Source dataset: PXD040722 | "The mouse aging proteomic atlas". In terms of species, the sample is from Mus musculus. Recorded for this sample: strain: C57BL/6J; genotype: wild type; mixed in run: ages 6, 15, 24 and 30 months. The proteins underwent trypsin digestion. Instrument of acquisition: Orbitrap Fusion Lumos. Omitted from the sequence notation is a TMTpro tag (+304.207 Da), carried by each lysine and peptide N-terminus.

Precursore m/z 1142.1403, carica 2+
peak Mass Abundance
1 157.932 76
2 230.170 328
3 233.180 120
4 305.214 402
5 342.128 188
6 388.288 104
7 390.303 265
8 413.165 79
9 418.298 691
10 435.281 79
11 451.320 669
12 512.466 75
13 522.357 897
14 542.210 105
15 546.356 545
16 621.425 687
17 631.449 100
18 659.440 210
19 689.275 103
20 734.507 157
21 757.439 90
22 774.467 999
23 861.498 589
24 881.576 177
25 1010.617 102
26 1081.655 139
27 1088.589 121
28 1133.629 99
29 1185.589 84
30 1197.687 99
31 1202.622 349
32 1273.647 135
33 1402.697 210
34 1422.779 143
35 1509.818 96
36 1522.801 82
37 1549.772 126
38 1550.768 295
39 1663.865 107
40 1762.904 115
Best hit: LQLDSPEDAEFIVAK
Confidence in the match: secure
Error: +0.2 ppm
Intensity explained: 84%
Bond coverage: 12 of 14
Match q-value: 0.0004
Peaks accounted for: 305.214 = intact tag; 342.128 = int PED; 390.303 = a1; 413.165 = int PEDA; 418.298 = b1; 451.320 = y1; 522.357 = y2; 542.210 = int PEDAE; 546.356 = b2; 621.425 = y3; 631.449 = a3; 659.440 = b3; 689.275 = int PEDAEF; 734.507 = y4; 757.439 = b4-NH3; 774.467 = b4; 861.498 = b5; 881.576 = y5; 1010.617 = y6; 1081.655 = y7; 1133.629 = p-NH3^2; 1185.589 = b8-NH3; 1202.622 = b8; 1273.647 = b9; 1402.697 = b10; 1422.779 = y10; 1509.818 = y11; 1549.772 = b11